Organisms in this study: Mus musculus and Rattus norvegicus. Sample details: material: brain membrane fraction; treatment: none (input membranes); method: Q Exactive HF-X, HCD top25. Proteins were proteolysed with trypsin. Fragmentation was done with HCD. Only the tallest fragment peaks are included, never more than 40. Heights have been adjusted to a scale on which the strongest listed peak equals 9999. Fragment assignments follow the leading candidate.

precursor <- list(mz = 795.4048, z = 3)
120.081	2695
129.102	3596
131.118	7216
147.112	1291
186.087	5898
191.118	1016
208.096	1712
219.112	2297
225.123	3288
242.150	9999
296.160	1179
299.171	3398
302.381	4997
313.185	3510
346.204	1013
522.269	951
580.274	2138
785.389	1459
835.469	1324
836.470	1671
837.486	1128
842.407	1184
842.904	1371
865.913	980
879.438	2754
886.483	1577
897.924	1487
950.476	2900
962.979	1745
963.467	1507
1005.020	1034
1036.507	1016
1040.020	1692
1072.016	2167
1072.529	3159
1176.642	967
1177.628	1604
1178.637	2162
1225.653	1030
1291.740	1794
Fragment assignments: 147.11 is y1; 346.20 is y3; 580.27 is y5; 879.44 is y7; 950.48 is y8; 1225.65 is y10; 842.41 is y14++; 962.98 is y16++; 1036.51 is y17++; 1072.02 is y18++; 242.15 is b2; 313.19 is b3; 129.10 is y1-H2O; 886.48 is y8-CH4SO; 897.92 is y15-NH3++; 1040.02 is y18-CH4SO++; 225.12 is b2-NH3; 296.16 is b3-NH3; 191.12 is int(AF-CO); 219.11 is int(AF); 120.08 is immonium F; 842.90 is y14++ M+1; 963.47 is y16++ M+1; 1072.53 is y18++ M+1
Possible identities: {"LQAFLQDLDDFKAWLSM(ox)AQK": "99%"}
Backbone bonds with an ion: 10 of 19; Observed mass: 2383.193 Da; Stretches of unproven order: L1-Q2, L5-Q6, D7-D10, F11-K12, W14-L15, S16-M17, A18-Q19